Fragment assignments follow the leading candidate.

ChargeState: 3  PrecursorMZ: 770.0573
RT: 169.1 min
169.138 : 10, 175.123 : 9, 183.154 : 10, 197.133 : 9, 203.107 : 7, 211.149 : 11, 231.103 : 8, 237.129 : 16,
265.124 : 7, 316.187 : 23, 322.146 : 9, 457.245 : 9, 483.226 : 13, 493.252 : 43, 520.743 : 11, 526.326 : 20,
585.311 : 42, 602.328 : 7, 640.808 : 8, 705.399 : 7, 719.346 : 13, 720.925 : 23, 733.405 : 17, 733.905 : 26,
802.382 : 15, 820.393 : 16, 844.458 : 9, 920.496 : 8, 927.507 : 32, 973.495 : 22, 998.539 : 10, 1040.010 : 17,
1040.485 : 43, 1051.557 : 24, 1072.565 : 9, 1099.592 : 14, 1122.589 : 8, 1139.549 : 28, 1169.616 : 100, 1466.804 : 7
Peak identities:
* 1169.616 = y10
* 1040.485 = b10
* 493.252 = b5
* 585.311 = y10++
* 1139.549 = b11
* 973.495 = y8
* 820.393 = b8
* 802.382 = b8-H2O
* 719.346 = b7
* 483.226 = b9-H2O++
* 520.743 = b10++
* 844.458 = y7
* 1072.565 = y9
* 457.245 = y4-NH3
* 602.328 = y5
Interpretation: [+57.0215]-HGGAIPETYGVPVEEIQEGIR - 0.25 / H[+57.0215]GGAIPETYGVPVEEIQEGIR - 0.10 / something unlisted - 0.65

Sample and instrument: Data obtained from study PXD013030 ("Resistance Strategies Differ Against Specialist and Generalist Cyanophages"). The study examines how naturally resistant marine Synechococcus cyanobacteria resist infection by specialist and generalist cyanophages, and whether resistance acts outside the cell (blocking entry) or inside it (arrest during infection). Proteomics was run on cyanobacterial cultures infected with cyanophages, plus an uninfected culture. Sample conditions: organism: Synechococcus; treatment: cyanophage infection. The peptides result from digestion with trypsin. The spectra come from Q Exactive, and fragmentation was by HCD.